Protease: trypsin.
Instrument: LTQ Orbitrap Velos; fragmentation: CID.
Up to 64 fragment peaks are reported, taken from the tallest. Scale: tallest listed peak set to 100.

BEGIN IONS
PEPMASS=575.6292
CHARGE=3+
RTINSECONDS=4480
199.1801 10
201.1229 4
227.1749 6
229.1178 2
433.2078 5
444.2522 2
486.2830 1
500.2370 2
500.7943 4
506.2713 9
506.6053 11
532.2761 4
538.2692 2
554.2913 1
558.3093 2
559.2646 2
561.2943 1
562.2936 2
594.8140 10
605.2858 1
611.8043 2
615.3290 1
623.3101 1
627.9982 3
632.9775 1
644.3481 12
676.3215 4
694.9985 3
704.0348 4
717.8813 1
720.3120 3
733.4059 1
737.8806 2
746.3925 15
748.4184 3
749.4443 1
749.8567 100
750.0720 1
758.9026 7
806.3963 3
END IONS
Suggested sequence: LIFEDMDKGVSEITK
Confidence in the match: 90%
Error: -2.6 ppm
Explained intensity: 52%
Cleavages seen: 6 of 14
Measured neutral mass: 1723.866 Da
Peaks accounted for:
199.18	a2
227.17	b2
500.24	y13^3+
554.29	y10^2+
611.80	y11^2+
676.32	y12^2+
733.41	y7
749.86	y13^2+
806.40	y14^2+